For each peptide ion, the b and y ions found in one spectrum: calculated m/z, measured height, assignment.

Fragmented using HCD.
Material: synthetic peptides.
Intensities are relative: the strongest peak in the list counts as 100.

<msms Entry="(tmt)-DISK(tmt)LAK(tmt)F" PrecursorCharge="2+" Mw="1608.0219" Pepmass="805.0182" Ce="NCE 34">
<mz>166.086 345.197 451.789 458.281 508.331 523.344 532.865 543.850 545.313 576.381 594.381 632.923 707.465 722.479 902.571 1015.655 1064.723 1086.692 1151.755 1264.839</mz>
<intensity>6 85 5 19 6 25 5 6 17 12 27 100 21 52 30 22 7 17 13 9</intensity>
<annotation>"y1" "b1" "b4++" "b2" "b5++" "y2" "y5++" "b6++" "b3" "y6++" "y3" "y7++" "y4" "b7++" "b4" "b5" "y5" "b6" "y6" "y7"</annotation>
</msms>

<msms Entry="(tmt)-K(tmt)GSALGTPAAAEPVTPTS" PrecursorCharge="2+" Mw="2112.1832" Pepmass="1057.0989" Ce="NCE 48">
<mz>106.050 207.098 304.150 405.198 587.428 621.385 644.450 656.903 692.422 731.482 802.519 915.603 972.624 1073.672 1241.762 1312.799 1383.836</mz>
<intensity>7 70 100 20 77 67 30 15 2 61 80 49 62 43 11 8 3</intensity>
<annotation>"y1" "y2" "y3" "y4" "b1" "b9++" "b2" "b10++" "b11++" "b3" "b4" "b5" "b6" "b7" "b9" "b10" "b11"</annotation>
</msms>

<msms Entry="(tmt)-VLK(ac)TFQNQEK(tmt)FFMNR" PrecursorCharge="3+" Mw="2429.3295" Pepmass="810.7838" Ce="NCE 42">
<mz>175.119 289.162 306.718 329.239 357.242 420.202 442.323 536.302 567.271 600.823 612.428 713.476 714.339 909.962 988.603 1051.556 1071.597 1128.616 1200.640 1328.698 1442.741</mz>
<intensity>69 14 5 100 10 14 53 9 13 5 62 42 17 7 9 5 11 6 5 6 7</intensity>
<annotation>"y1" "y2" "b3++" "b1" "b4++" "y3" "b2" "y6++" "y4" "y7++" "b3" "b4" "y5" "y12++" "b6" "y14++" "y6" "b14++" "y7" "y8" "y9"</annotation>
</msms>

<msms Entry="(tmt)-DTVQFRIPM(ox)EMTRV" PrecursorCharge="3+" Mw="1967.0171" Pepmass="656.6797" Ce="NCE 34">
<mz>118.086 274.187 345.197 440.207 446.245 488.774 506.276 545.313 667.360 673.372 731.882 797.402 812.421 820.440 847.926 879.406</mz>
<intensity>7 13 47 20 20 100 27 80 13 80 33 13 13 13 7 20</intensity>
<annotation>"y1" "y2" "b1" "y7++" "b2" "b6++" "y4" "b3" "b9++" "b4" "b10++" "b11++" "y13++" "b5" "b12++" "y7"</annotation>
</msms>

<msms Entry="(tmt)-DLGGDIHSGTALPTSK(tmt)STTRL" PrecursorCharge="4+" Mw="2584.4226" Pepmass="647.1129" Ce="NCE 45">
<mz>288.203 345.197 389.251 458.281 469.251 512.767 515.303 541.277 572.324 577.330 610.364 666.906 687.351 702.425 781.459 800.435 824.975 1122.668 1219.721 1332.805</mz>
<intensity>1 17 2 6 6 2 6 2 7 2 14 2 100 2 2 17 4 1 10 1</intensity>
<annotation>"y2" "b1" "y3" "b2" "b7++" "b8++" "b3" "b9++" "b4" "y5" "y9++" "y10++" "b5" "y11++" "y13++" "b6" "y14++" "y8" "y9" "y10"</annotation>
</msms>

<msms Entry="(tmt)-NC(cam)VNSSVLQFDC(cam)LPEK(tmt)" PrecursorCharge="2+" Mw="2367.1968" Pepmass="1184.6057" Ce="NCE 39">
<mz>344.213 376.276 504.244 505.318 602.371 715.455 717.355 804.387 875.486 891.419 990.488 1103.572 1137.581 1231.630 1265.640 1378.724 1493.726</mz>
<intensity>16 48 33 4 100 13 32 19 18 35 32 21 8 13 8 6 7</intensity>
<annotation>"b1" "y1" "b2" "y2" "y3" "y4" "b4" "b5" "y5" "b6" "b7" "b8" "y7" "b9" "y8" "y9" "b11"</annotation>
</msms>

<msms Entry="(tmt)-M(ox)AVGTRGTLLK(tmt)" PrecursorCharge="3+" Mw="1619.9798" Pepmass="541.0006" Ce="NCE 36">
<mz>301.726 376.276 377.206 431.244 448.243 458.811 489.360 537.845 547.311 566.821 587.379 602.444 604.333 622.898 703.492 705.380 760.513</mz>
<intensity>2 65 5 8 7 22 71 15 11 2 23 32 5 100 12 5 48</intensity>
<annotation>"y3++" "y1" "b1" "b6++" "b2" "y6++" "y2" "y8++" "b3" "b9++" "y9++" "y3" "b4" "y10++" "y4" "b5" "y5"</annotation>
</msms>

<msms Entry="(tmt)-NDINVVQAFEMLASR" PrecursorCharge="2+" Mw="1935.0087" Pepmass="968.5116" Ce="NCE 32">
<mz>175.119 333.188 344.213 459.240 572.324 577.313 686.367 706.355 785.435 853.424 884.504 924.461 1012.562 1052.519 1083.600 1151.588 1230.668 1250.656 1359.711 1364.699 1477.783 1592.810</mz>
<intensity>32 11 30 100 27 30 51 10 50 13 40 46 23 31 22 47 16 22 14 45 49 26</intensity>
<annotation>"y1" "y3" "b1" "b2" "b3" "y5" "b4" "y6" "b5" "y7" "b6" "y8" "b7" "y9" "b8" "y10" "b9" "y11" "b10" "y12" "y13" "y14"</annotation>
</msms>

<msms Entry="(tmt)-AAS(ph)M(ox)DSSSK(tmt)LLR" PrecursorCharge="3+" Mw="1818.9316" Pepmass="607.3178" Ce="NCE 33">
<mz>175.119 288.203 301.207 372.244 379.776 401.287 423.292 466.808 510.324 567.838 641.355 710.333 766.875 801.305 823.417</mz>
<intensity>19 2 4 3 2 1 2 6 100 5 9 1 1 3 2</intensity>
<annotation>"y1" "y2" "b1" "b2" "y4++" "y3" "y5++" "y6++" "y7++" "y8++" "y9++" "b9++" "b10++" "b5" "b11++"</annotation>
</msms>

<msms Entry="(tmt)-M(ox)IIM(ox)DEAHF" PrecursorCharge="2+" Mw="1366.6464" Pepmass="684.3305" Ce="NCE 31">
<mz>166.086 303.145 374.182 377.206 490.290 503.225 601.791 603.374 618.252 750.409 765.287 865.436 878.371 991.455 994.479 1065.516</mz>
<intensity>2 100 22 10 14 12 21 27 5 8 2 19 1 2 30 59</intensity>
<annotation>"y1" "y2" "y3" "b1" "b2" "y4" "b8++" "b3" "y5" "b4" "y6" "b5" "y7" "y8" "b6" "b7"</annotation>
</msms>